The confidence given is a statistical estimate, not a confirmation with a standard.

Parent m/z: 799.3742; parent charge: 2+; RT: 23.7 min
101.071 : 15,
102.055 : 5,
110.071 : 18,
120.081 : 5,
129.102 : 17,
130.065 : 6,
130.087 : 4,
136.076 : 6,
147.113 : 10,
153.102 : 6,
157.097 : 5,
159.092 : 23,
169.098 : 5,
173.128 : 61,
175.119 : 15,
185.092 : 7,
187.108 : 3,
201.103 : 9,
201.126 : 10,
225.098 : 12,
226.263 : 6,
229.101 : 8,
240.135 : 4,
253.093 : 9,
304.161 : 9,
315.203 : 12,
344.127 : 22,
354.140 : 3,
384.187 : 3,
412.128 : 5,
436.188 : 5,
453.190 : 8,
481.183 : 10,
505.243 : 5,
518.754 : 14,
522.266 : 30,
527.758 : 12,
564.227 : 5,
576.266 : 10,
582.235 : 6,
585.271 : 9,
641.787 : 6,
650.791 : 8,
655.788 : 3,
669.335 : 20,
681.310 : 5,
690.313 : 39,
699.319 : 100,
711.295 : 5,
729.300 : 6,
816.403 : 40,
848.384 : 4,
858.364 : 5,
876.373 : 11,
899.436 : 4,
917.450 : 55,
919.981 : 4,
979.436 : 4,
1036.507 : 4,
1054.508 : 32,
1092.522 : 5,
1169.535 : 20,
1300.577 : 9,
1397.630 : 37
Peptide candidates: {"TVPMDHTFFPSYR": "99%"}
Chemical formula: C74H104N18O20S; Precursor mass error: -3.5 ppm; Neutral mass: 1596.734 Da; Order not shown by the fragments: T1-V2, P10-Y12
Annotation:
110.071	imm(H)
120.081	imm(F)
136.076	imm(Y)
157.097	internal PS-CO
173.128	a2
175.119	y1
185.092	internal PS
201.126	b2
225.098	internal DH-CO
229.101	internal PM
253.093	internal DH
344.127	internal PMD
354.140	internal DHT
481.183	internal PMDH
505.243	y4-NH3
518.754	y8-H2O++
522.266	y4
527.758	y8++
576.266	y9-H2O++
582.235	internal PMDHT
585.271	y9++
641.787	y10-H2O++
650.791	y10++
669.335	y5
690.313	y11-H2O++
699.319	y11++
729.300	internal PMDHTF
816.403	y6
899.436	y7-H2O
917.450	y7
1036.507	y8-H2O
1054.508	y8
1169.535	y9
1300.577	y10
1397.630	y11

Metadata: The digest was prepared with trypsin. MS/MS acquired on Orbitrap Exploris 480.